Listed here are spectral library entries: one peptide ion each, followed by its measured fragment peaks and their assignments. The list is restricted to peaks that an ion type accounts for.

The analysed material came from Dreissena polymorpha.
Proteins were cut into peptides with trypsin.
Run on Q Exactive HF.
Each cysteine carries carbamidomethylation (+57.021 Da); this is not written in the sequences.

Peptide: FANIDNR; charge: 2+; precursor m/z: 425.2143
86.0969 = 10 "imm L/I", 87.0557 = 5 "imm N"
120.0808 = 100 "imm F", 158.0923 = 2 "y1-NH3"
175.1184 = 7 "y1", 186.0881 = 2 "int AN"
191.1176 = 27 "a2", 200.1395 = 5 "int NI-CO"
219.1126 = 10 "b2", 228.1338 = 1 "int NI"
272.1348 = 6 "y2-NH3", 289.1614 = 30 "y2"
333.1571 = 3 "b3", 387.1635 = 2 "y3-NH3"
404.1894 = 7 "y3", 517.2702 = 5 "y4"
614.2842 = 4 "y5-NH3", 631.3149 = 17 "y5"
685.3267 = 2 "y6-NH3", 702.3517 = 8 "y6"
Estimated confidence: 99%

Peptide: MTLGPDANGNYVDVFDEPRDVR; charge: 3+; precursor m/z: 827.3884
175.1189 = 30 "y1", 187.1435 = 9 "int TL-CO"
205.1002 = 7 "a2", 213.0873 = 5 "int PD"
215.0854 = 21 "b2-H2O", 215.1390 = 5 "int TL"
233.0963 = 17 "b2", 270.1101 = 5 "int GPD"
272.1600 = 7 "int TLG", 274.1871 = 100 "y2"
284.1249 = 5 "int PDA", 321.6834 = 4 "y5++"
566.7946 = 7 "y9++", 642.3675 = 7 "y5"
754.3859 = 6 "y6-NH3", 755.3648 = 6 "y12++"
771.4069 = 17 "y6", 812.3910 = 5 "y13++"
840.9081 = 7 "y14++", 933.4454 = 15 "y16++"
933.9503 = 22 "y16++ isotope", 1067.9927 = 22 "y19++"
1132.5681 = 6 "y9", 1328.6617 = 8 "y11-H2O"
Estimated confidence: 99%